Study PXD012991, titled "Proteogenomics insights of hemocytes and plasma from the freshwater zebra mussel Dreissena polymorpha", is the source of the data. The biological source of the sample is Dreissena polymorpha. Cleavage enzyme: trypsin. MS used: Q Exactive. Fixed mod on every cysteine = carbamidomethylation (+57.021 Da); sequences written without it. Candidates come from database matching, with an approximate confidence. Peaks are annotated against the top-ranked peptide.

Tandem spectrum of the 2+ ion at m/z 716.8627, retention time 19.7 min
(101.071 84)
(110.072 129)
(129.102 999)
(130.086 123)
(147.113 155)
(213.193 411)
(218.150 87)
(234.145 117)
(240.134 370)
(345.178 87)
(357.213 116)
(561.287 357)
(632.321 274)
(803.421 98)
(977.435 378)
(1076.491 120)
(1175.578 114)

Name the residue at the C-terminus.
Lysine (K).

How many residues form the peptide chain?
13 residues.

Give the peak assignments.
129.102 (y1-H2O), 130.086 (y1-NH3), 147.113 (y1), 234.145 (y2), 240.134 (b2-H2O), 345.178 (y3-H2O), 357.213 (b3), 561.287 (y5), 632.321 (y6), 977.435 (y9), 1175.578 (y11)

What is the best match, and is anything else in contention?
KEVVTEDAPTESK [99%]

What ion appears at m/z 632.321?
m/z 632.321 is identified as y6, representing the last 6 residues (APTESK), charge 1+.

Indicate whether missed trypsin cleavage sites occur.
1; cleavage was missed after K1.

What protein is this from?
ubiquitinyl hydrolase 1 (DPMN_125927, A0A9D4GZ72), residues 193 to 205.